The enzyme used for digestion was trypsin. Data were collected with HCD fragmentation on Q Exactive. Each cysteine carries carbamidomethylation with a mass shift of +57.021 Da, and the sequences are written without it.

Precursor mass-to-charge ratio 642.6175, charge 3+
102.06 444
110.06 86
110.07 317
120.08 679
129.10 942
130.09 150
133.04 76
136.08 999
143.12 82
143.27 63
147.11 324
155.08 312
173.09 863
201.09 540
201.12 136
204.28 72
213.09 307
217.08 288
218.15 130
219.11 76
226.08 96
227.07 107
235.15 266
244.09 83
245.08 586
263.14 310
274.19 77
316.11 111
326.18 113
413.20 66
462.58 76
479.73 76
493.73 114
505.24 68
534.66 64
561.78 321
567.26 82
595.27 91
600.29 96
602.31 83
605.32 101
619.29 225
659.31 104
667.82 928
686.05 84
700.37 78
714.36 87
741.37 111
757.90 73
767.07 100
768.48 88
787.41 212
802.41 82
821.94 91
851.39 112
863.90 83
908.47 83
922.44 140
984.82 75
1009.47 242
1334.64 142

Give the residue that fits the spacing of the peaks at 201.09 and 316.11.
Spacing 115.02 -> aspartate (D), residue mass 115.03.

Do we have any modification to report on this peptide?
Negative.

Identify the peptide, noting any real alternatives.
AEDEFPDLSAHNNHMAK 99%

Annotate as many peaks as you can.
102.06 (immonium E); 110.07 (immonium H); 120.08 (immonium F); 129.10 (y1-H2O); 130.09 (y1-NH3); 147.11 (y1); 173.09 (a2); 201.09 (b2); 201.12 (y2-NH3); 213.09 (int PD); 217.08 (int ED-CO); 218.15 (y2); 227.07 (int ED-H2O); 245.08 (int ED); 316.11 (b3); 326.18 (int PDL); 505.24 (y9^2); 561.78 (y10^2); 600.29 (y5); 619.29 (y11^2); 659.31 (y12-NH3^2); 667.82 (y12^2); 851.39 (y7); 922.44 (y8); 1009.47 (y9); 1334.64 (y12)

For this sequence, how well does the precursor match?
The error is -3.5 ppm relative to the theoretical m/z of 642.6197.

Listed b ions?
b2 and b3.